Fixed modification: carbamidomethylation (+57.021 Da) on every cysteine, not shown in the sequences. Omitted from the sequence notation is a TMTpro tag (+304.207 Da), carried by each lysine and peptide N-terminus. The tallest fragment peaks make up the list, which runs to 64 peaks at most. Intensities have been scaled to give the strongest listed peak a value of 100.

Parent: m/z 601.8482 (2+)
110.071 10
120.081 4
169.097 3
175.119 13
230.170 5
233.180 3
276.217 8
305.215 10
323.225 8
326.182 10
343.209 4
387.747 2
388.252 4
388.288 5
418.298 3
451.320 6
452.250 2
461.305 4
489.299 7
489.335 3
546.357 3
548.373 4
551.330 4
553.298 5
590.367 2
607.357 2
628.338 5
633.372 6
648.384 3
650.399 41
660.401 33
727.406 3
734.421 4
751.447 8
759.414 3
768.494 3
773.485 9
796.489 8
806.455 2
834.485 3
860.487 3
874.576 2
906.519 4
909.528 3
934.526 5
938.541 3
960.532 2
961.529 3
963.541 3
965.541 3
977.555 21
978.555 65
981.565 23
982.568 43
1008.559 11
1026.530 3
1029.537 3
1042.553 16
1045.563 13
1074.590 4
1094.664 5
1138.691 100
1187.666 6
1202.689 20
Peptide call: M(ox)TPPLPAR, 98%
PTMs: oxidation on M1; Molecular formula: C47[13C]7H92N12[15N]2O14S; Share of listed intensity explained: 22%; Cleavages seen: 4 of 7; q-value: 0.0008; Protein match: Glial fibrillary acidic protein (Gfap, P47819); Position in protein: 40-47; Species: Rattus norvegicus; Stretches of unproven order: P3-L5, P6-A7
Interpreted peaks:
650.40: y6
1202.69: precursor
175.12: y1
305.22: intact tag
326.18: y3-NH3
751.45: y7
796.49: b5-CH4SO
489.30: b2-CH4SO
633.37: y6-NH3
553.30: b2
734.42: y7-NH3
343.21: y3
860.49: b5
452.25: b1

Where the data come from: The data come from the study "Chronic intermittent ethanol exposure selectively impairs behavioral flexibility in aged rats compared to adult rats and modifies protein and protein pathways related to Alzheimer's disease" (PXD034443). The material is from Rattus norvegicus. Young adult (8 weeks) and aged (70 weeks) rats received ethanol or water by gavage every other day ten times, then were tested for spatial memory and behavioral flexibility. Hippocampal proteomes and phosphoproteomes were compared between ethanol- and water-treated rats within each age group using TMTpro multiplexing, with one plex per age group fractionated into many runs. Recorded for this sample: material: hippocampus; time: aged (70 weeks old at start); tmt mix: ethanol gavage and water gavage rats; fraction: 9. Protease: trypsin. Note that the instrument was Q Exactive HF.